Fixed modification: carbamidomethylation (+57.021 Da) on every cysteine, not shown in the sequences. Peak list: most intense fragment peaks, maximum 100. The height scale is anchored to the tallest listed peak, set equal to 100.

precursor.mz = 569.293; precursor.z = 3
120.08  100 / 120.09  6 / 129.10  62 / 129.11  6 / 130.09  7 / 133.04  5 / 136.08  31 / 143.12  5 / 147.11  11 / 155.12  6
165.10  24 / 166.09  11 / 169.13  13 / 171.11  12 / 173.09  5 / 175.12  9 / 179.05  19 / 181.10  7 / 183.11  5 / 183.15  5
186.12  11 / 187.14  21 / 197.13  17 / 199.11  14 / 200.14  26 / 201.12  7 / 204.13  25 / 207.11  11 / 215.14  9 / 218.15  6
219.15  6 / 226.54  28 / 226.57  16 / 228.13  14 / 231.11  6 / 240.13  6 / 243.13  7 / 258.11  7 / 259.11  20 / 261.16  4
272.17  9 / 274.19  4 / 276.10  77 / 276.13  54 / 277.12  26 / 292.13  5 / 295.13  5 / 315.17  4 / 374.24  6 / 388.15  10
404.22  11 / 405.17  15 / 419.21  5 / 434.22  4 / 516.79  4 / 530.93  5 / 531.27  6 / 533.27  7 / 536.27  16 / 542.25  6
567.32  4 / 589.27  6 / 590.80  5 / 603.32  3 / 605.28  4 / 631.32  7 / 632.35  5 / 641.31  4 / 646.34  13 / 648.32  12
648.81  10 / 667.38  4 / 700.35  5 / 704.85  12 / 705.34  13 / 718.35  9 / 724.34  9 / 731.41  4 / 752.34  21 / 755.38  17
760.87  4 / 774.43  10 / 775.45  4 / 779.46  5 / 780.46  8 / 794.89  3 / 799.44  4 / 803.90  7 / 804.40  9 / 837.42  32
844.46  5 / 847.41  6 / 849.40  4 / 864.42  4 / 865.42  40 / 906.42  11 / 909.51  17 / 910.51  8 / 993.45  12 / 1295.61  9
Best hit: VPTIDDYQKLEAEGK
Probability: 0.99
Mods: none
Chemical formula: C75H120N18O27
Monoisotopic mass: 1704.8570 Da
Bond coverage: 11 of 14
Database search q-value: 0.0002
From protein: Uncharacterized protein (Ferpe_0322, H9UAC0)
Location: 283-297
Taxon: Fervidobacterium pennivorans
Order not fixed by the main ion series: Y7-Q8, L10-E11, A12-E13
Ion assignments:
| m/z | ion |
|---|---|
| 129.10 | y1-H2O+ |
| 130.09 | y1-NH3+ |
| 136.08 | imm. Y |
| 147.11 | y1+ |
| 169.13 | a2+ |
| 186.12 | y2-H2O+ |
| 197.13 | b2+ |
| 204.13 | y2+ |
| 315.17 | y3-H2O+ |
| 404.22 | y4+ |
| 533.27 | y9++ |
| 536.27 | y14+++ |
| 590.80 | y10++ |
| 641.31 | b6+ |
| 646.34 | y6+ |
| 648.32 | y11++ |
| 704.85 | y12++ |
| 755.38 | y13++ |
| 774.43 | y7+ |
| 794.89 | y14-H2O++ |
| 803.90 | y14++ |
| 804.40 | y14++ 13C |
| 1295.61 | y11+ |

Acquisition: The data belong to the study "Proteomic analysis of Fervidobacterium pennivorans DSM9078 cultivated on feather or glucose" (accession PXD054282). Biological source: Fervidobacterium pennivorans DSM 9078. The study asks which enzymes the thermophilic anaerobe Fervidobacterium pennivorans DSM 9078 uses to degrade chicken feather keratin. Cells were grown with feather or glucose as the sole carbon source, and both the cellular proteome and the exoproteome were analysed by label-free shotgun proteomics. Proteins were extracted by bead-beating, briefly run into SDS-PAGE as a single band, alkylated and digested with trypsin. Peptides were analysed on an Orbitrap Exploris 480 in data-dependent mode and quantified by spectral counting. Sample details: strain: DSM 9078; genome: CP003260. The sample was digested using trypsin. The peptides were measured on Orbitrap Exploris 480.